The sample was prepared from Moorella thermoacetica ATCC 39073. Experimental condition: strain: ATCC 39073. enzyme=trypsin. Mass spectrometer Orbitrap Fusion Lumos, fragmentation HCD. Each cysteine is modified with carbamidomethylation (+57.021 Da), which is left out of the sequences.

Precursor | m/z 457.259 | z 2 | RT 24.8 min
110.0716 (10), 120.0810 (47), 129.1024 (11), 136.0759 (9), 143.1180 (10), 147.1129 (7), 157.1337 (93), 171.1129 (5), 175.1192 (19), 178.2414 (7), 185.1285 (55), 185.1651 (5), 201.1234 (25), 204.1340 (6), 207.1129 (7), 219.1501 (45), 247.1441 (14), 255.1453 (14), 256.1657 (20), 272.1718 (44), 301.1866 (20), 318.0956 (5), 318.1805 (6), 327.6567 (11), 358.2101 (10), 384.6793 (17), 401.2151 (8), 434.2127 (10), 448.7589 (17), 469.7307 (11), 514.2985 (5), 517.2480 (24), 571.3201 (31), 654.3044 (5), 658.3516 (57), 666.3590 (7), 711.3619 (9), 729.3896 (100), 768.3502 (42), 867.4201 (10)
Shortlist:
1. ALASGIEPR | 99%
Formula: C39H68N12O13; Theoretical neutral mass: 912.5029 Da; Bonds covered: 7 of 8; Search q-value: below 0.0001; Observed mass: 912.503 Da; Stretches of unproven order: A1-L2
Fragment matches: 729.3896 -> y7 | 157.1337 -> a2 | 658.3516 -> y6 | 185.1285 -> b2 | 272.1718 -> y2 | 571.3201 -> y5 | 256.1657 -> b3 | 175.1192 -> y1 | 255.1453 -> y2-NH3 | 143.1180 -> int GI-CO | 401.2151 -> y3 | 514.2985 -> y4 | 171.1129 -> int GI
Further peaks fit a co-eluting peptide: FVAIAVGGHGGNNR [z=3] - 247.1441 -> b2 | 318.1805 -> b3 | 517.2480 -> y5 | 654.3044 -> y6 | 768.3502 -> y8 | 867.4201 -> y9